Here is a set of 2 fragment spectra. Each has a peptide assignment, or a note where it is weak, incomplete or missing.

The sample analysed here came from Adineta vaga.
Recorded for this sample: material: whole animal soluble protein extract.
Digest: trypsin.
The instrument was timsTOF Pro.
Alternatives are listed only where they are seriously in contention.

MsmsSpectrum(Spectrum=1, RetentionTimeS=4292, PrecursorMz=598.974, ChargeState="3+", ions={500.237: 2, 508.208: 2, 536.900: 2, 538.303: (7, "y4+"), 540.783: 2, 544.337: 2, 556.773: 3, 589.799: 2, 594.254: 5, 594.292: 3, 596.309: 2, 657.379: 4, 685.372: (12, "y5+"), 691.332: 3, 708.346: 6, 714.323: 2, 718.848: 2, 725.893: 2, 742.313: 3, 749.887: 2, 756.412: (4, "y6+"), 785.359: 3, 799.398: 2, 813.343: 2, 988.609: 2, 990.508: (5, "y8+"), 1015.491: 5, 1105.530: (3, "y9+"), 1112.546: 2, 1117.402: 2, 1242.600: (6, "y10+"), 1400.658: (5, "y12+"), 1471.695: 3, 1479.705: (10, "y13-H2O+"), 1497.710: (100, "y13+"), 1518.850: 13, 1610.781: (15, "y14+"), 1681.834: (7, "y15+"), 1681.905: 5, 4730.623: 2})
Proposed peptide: LAIPGTHDSFAFYLSR
Estimated confidence: toss-up
Alternatives: IAIPGTHDSFAFYLSR (toss-up)
The I/L forms fit the peaks equally well.
Precursor neutral mass: 1793.900 Da

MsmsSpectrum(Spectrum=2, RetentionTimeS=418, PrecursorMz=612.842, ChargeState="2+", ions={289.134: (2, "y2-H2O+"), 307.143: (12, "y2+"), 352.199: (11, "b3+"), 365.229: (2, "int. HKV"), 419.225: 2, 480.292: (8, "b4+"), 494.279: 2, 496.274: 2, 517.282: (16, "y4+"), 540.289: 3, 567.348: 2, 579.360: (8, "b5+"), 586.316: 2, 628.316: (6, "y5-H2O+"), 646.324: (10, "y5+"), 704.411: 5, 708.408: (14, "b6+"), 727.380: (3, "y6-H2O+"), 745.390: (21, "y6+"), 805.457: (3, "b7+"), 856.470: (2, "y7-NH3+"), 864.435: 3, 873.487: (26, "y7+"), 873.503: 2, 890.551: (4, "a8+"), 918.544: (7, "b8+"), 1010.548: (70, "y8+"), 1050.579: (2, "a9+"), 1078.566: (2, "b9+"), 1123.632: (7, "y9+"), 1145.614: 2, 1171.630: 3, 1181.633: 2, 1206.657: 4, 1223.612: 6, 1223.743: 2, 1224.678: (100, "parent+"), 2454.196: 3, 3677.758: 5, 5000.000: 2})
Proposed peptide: TIHKVEPIC[Carbamidomethyl]K
Estimated confidence: toss-up
Alternatives: TIHKVEPLC[Carbamidomethyl]K (toss-up)
The I/L forms fit the peaks equally well.
Precursor neutral mass: 1223.669 Da